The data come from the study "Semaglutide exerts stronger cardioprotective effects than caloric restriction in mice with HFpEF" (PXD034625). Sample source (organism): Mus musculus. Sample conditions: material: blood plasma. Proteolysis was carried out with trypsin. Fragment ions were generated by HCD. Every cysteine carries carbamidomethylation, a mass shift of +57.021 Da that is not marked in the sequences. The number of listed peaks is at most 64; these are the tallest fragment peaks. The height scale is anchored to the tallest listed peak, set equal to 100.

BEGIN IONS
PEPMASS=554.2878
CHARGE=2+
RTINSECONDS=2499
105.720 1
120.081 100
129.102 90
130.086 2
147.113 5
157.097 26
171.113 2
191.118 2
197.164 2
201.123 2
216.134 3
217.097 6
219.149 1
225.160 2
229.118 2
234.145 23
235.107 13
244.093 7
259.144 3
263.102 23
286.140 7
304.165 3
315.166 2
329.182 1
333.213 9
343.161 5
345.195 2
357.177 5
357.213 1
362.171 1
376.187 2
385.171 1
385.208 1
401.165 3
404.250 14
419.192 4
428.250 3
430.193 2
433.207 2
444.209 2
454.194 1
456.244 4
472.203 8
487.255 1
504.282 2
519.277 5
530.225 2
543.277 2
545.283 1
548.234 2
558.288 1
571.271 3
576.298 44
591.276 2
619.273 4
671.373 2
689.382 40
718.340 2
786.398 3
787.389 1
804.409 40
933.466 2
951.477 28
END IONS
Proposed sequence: GVFDLGDAVSK
Probability correct: 0.99
Modified residues: none | Theoretical neutral mass: 1106.5608 Da | Backbone bonds with an ion: 9 of 10 | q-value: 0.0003 | Source protein: Complement C4-B (C4b, P01029) | Organism: Mus musculus | Measured neutral mass: 1106.561 Da | Residues whose order the peaks leave open: G1-V2
Fragment assignments:
| m/z | ion |
|---|---|
| 120.081 | immonium F |
| 129.102 | a2 |
| 576.298 | y6 |
| 689.382 | y7 |
| 804.409 | y8 |
| 951.477 | y9 |
| 157.097 | b2 |
| 263.102 | internal FD |
| 234.145 | y2 |
| 404.250 | y4 |
| 235.107 | internal FD-CO |
| 333.213 | y3 |
| 244.093 | internal GDA |
| 286.140 | internal DLG |
| 519.277 | y5 |
| 147.113 | y1 |
| 343.161 | internal GDAV |
| 357.177 | internal LGDA |
| 419.192 | b4 |
| 786.398 | y8-H2O |
| 216.134 | y2-H2O |
| 401.165 | internal DLGD |
| 304.165 | b3 |
| 201.123 | internal DL-CO |
| 171.113 | internal LG |
| 130.086 | y1-NH3 |
| 933.466 | y9-H2O |
| 433.207 | internal FDLG |
| 345.195 | y7++ |
| 229.118 | internal DL |
| 376.187 | internal FDL |
| 671.373 | y7-H2O |
| 545.283 | precursor-H2O++ |
| 558.288 | y6-H2O |
| 362.171 | internal VFD |
| 787.389 | y8-NH3 |